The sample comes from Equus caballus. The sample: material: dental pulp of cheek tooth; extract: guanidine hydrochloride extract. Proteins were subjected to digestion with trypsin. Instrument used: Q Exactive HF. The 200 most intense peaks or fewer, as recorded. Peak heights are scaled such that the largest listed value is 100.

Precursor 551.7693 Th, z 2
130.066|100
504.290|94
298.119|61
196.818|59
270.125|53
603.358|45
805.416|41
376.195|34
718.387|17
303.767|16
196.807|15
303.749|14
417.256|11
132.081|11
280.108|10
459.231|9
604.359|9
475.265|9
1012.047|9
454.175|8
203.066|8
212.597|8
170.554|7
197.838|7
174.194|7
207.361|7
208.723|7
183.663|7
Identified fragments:
203.066	SD internal
270.125	a2
280.108	b2-H2O
298.119	b2
417.256	y3
504.290	y4
603.358	y5
604.359	y5+i
718.387	y6
805.416	y7
Peptide matches: {"[-17.0265]-QWSDVSNRK": "99%"}
Modifications: cyclisation to pyroglutamate on the N-terminus | Formula: C47H71N15O16 | Precursor mass error: +3.4 ppm | Cleavages seen: 5 of 8 | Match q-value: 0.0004 | Source protein: Lactotransferrin (LTF, O77811) | Protein positions: 366-374